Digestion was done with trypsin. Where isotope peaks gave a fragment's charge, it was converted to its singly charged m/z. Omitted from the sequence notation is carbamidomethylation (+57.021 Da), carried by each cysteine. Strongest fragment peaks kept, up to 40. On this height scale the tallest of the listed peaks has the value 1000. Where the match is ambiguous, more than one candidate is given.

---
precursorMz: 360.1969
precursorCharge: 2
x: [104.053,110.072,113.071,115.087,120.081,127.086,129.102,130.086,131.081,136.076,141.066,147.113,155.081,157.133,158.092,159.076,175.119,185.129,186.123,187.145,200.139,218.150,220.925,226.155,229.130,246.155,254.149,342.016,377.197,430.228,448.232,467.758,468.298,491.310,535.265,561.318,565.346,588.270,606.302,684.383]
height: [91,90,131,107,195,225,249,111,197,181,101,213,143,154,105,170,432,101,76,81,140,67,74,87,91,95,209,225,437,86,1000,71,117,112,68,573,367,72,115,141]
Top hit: GTLAMAR [0.98]
Chemical formula: C29H54N10O9S
Theoretical neutral mass: 718.3796 Da
Cleavages seen: 5 of 6
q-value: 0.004
Measured neutral mass: 718.379 Da
Residues the ladder does not order: G1-T2
Marked peaks: 104.053 is Imm-M | 131.081 is a2 | 141.066 is b2-H2O | 157.133 is int(LA-CO) | 158.092 is y1-NH3 | 159.076 is b2 | 175.119 is y1 | 185.129 is int(LA) | 229.130 is y2-NH3 | 246.155 is y2 | 254.149 is b3-H2O | 377.197 is y3 | 448.232 is y4 | 561.318 is y5